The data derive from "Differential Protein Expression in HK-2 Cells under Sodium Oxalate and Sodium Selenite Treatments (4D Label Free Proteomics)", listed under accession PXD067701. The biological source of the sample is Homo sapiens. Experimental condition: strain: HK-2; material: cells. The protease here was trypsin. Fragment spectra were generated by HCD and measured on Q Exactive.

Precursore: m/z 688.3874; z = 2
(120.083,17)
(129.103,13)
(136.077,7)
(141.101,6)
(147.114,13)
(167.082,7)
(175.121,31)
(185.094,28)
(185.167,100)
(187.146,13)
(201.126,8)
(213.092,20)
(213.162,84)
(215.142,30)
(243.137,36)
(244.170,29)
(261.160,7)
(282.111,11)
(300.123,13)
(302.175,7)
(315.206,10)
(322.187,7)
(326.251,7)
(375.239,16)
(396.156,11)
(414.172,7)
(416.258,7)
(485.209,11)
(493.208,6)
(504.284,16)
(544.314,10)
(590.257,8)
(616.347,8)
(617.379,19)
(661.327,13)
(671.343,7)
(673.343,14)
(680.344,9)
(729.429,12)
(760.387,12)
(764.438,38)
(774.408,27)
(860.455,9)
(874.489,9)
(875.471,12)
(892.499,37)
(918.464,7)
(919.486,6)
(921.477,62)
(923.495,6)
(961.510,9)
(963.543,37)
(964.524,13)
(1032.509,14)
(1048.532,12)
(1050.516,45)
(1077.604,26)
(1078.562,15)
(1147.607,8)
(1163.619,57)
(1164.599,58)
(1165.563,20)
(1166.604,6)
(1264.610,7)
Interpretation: LVIEFTEQTAPK (99%)
Calculated mass: 1374.7395 Da
Error: +15.1 ppm
Matched intensity: 40%
Bond coverage: 9 of 11
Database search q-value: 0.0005
Protein: Protein disulfide-isomerase (P4HB, P07237)
Precursor neutral mass: 1374.760 Da
Order taken from the database: L1-V2, T6-E7
Annotation:
imm. F	120.083
y1-H2O	129.103
y1	147.114
a2	185.167
b2	213.162
y2	244.170
y3	315.206
b3	326.251
y4	416.258
y5	544.314
y7	774.408
y8	921.477
y9-H2O	1032.509
y9	1050.516
y10	1163.619